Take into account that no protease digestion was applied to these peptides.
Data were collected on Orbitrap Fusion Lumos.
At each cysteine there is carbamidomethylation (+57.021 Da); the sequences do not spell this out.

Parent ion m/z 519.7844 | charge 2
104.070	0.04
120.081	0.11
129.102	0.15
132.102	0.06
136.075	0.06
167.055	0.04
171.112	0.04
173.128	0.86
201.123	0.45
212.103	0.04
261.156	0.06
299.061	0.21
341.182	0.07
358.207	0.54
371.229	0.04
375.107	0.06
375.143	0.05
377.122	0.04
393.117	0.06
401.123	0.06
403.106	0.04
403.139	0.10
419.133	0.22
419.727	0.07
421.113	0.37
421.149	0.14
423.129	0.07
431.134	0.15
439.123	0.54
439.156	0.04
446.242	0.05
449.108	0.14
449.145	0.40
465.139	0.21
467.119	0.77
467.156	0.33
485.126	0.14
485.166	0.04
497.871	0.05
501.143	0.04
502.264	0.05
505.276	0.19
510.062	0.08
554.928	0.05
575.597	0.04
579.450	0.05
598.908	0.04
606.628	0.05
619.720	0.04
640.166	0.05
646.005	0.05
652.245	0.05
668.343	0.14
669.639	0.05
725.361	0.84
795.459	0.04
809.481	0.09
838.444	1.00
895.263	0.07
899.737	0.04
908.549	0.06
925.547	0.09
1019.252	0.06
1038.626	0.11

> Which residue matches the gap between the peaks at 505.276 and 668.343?
The gap equals 163.067 and corresponds to tyrosine (Y), which has a residue mass of 163.063.

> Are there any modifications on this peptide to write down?
No modifications to list.

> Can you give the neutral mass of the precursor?
It is 1037.554 Da, since (m/z − 1.00728) × 2 gives that value.

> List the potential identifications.
SLLGYFPNK
Confidence: high

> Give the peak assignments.
120.081 (imm F) | 129.102 (y1-H2O) | 136.075 (imm Y) | 171.112 (internal LG) | 173.128 (a2) | 201.123 (b2) | 212.103 (internal PN) | 261.156 (y2) | 341.182 (y3-NH3) | 358.207 (y3) | 371.229 (b4) | 419.727 (y7++) | 505.276 (y4) | 668.343 (y5) | 725.361 (y6) | 838.444 (y7)

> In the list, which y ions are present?
y2, y3, y4, y5, y6 and y7.

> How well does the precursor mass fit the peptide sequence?
The deviation from the calculated m/z of 519.7846 is -0.3 ppm.